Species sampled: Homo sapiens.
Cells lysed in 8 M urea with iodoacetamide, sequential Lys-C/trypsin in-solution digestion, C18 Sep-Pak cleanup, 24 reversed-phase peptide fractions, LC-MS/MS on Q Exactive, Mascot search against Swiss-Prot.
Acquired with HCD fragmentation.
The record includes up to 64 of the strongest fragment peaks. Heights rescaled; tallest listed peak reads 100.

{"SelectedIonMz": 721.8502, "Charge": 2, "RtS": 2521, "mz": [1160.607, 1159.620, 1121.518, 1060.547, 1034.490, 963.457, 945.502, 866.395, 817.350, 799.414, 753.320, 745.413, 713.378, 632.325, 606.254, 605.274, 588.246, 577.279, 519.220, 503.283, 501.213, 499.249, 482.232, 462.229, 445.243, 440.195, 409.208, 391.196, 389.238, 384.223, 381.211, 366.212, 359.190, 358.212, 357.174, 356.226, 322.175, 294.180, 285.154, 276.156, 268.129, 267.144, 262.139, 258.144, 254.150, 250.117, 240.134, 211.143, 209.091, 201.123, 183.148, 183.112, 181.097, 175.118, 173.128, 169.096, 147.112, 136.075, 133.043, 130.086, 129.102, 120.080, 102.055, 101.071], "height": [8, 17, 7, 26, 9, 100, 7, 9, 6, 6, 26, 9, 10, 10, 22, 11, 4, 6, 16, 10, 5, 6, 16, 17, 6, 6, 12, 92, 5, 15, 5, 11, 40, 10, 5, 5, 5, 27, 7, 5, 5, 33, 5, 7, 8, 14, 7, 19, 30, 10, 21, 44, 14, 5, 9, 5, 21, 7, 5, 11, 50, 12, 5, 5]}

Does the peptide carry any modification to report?
Yes, report cyclisation to pyroglutamate on the N-terminus and carbamidomethylation on C10.

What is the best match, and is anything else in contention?
[Gln->pyro-Glu]-QPISAPLFSC[Carbamidomethyl]PDK [0.99]

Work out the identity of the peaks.
963.457 y8
391.196 b4-H2O
129.102 y1-H2O
183.112 internal IS-H2O
359.190 y3
209.091 b2
294.180 a3
753.320 y6
606.254 y5
147.112 y1
183.148 internal PI-CO
211.143 internal PI
462.229 b5-H2O
482.232 y8^2
519.220 y4
181.097 a2
409.208 b4
120.080 imm. F
605.274 internal PLFSC[Carbamidomethyl]
130.086 y1-NH3
358.212 internal PLF
201.123 internal IS
1034.490 y9
173.128 internal IS-CO
866.395 y7
1121.518 y10
445.243 internal PLFS
262.139 y2
381.211 a4
322.175 b3
133.043 imm. C(cam)
101.071 imm. Q
169.096 internal AP
501.213 y4-H2O
588.246 y5-H2O